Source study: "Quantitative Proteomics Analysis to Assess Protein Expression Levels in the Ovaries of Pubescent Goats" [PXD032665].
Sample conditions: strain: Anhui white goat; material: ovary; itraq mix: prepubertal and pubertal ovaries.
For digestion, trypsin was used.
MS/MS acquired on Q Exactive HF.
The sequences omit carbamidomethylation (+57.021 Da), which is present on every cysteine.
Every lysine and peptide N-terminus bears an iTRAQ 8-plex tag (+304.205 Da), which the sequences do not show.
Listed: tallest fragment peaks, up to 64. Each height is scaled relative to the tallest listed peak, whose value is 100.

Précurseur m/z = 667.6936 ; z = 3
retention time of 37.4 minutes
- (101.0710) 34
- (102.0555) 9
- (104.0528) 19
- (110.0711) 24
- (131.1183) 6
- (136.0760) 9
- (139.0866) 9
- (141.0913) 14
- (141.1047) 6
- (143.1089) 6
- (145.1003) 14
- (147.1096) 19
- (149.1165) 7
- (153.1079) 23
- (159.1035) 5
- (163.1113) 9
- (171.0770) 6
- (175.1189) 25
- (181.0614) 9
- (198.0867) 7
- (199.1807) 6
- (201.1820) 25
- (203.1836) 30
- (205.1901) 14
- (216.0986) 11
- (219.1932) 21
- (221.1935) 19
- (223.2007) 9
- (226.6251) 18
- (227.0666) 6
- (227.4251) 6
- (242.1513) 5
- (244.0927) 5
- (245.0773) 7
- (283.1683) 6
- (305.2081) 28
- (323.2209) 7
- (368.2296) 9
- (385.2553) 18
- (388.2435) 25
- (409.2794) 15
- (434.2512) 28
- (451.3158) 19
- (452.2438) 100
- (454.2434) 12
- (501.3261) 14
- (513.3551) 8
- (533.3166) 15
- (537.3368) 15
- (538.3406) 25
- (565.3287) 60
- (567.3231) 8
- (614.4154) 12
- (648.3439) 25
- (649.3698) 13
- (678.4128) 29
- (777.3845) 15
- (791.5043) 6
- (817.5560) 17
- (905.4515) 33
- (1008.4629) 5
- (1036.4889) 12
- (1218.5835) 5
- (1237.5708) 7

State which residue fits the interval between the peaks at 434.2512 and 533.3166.
A residue mass of 99.0684, that of valine (V), matches the observed gap of 99.0654.

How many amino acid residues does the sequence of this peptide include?
The peptide is 12 residues long.

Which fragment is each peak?
101.0710 (imm. Q) | 102.0555 (imm. E) | 104.0528 (imm. M) | 305.2081 (whole tag) | 434.2512 (b1) | 451.3158 (y1) | 533.3166 (b2) | 538.3406 (y2) | 648.3439 (b3) | 649.3698 (y3-NH3) | 777.3845 (b4) | 905.4515 (b5) | 1036.4889 (b6) | 1218.5835 (b8-H2O)

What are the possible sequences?
EVDEQMLSVQSK
Confidence: near certain

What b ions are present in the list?
b1, b2, b3, b4, b5 and b6.

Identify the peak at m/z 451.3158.
The peak at m/z 451.3158 is y1: the last residue (K), charge 1+.

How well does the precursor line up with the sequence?
Calc. m/z 667.6976, error -6.0 ppm.

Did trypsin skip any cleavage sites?
No, none.